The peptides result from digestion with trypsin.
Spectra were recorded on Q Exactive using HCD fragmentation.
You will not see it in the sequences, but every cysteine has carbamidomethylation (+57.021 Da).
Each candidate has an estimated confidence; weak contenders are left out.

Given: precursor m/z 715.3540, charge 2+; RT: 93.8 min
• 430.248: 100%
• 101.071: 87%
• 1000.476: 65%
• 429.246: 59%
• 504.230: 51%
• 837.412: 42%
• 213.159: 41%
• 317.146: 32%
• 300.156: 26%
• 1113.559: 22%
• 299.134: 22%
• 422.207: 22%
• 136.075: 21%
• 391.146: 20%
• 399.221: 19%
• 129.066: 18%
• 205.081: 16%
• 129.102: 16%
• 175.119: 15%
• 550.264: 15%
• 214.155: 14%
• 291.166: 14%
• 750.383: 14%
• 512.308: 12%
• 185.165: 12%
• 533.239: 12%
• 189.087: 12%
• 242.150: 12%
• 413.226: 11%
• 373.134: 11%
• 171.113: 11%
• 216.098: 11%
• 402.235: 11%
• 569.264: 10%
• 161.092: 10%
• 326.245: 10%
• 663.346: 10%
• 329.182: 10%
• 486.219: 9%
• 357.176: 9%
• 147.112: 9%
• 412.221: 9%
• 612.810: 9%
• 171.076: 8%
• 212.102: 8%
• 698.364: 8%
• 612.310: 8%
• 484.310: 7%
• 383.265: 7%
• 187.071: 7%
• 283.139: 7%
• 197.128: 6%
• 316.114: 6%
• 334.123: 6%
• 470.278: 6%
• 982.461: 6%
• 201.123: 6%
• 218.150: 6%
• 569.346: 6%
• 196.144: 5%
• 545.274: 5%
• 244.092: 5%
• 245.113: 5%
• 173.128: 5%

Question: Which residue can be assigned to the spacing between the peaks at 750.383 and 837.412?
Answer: With a residue mass of 87.032, serine (S) matches the gap of 87.029.

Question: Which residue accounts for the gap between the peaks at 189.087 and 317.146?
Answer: The two peaks differ by 128.059; this matches glutamine (Q), residue mass 128.059.

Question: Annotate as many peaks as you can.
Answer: y1 +K at 147.112, y3 +GS at 291.166, y4 +M at 422.207, y5 +Q at 550.264, y6 +I at 663.346, y7 +S at 750.383, y8 +S at 837.412, y9 +Y at 1000.476, y10 +I at 1113.559, b2 +TS at 189.087, b3 +Q at 317.146, y1-H2O at 129.102, y5-NH3 at 533.239, y9-H2O at 982.461, y11-H2O^2 at 612.310, b2-H2O at 171.076, b3-H2O at 299.134, b4-H2O at 412.221, a2 at 161.092, internal SQI at 329.182, imm. Q at 101.071, imm. Y at 136.075, y11-H2O^2 isotope at 612.810

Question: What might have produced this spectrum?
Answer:
  TSQIYSSIQMGSK, 99%